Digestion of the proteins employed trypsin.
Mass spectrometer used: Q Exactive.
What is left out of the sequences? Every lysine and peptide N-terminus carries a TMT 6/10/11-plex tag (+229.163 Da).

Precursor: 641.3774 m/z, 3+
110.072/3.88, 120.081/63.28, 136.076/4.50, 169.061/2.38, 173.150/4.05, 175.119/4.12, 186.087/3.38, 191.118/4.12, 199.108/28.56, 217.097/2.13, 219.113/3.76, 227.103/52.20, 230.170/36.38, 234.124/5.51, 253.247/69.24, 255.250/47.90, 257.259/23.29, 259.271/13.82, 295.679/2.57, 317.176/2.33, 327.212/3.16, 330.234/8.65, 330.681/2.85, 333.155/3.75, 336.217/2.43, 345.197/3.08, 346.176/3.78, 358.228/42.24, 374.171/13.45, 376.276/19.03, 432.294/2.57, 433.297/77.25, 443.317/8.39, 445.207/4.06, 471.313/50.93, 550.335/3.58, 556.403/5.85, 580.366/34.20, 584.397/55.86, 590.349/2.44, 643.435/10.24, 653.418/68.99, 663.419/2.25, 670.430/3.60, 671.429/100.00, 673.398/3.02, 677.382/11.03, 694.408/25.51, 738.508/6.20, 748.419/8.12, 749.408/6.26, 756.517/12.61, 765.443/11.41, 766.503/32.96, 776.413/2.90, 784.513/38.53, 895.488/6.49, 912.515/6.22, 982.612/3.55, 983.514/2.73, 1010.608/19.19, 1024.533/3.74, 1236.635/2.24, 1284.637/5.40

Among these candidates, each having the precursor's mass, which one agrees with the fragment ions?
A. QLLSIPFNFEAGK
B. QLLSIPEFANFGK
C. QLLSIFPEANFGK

B.

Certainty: 0.99
Marked peaks:
mz,ion
376.276,y1
433.297,y2
580.366,y3
694.408,y4
765.443,y5
912.515,y6
358.228,b1
471.313,b2
584.397,b3
671.429,b4
784.513,b5
1010.608,b7
677.382,y4-NH3
748.419,y5-NH3
895.488,y6-NH3
1024.533,y7-NH3
653.418,b4-H2O
766.503,b5-H2O
330.234,a1
443.317,a2
556.403,a3
643.435,a4
756.517,a5
982.612,a7
186.087,AN internal
191.118,FA-CO internal
199.108,PE-CO internal
219.113,FA internal
227.103,PE internal
333.155,FAN internal
374.171,PEF internal
445.207,PEFA internal
120.081,F immonium
230.170,whole tag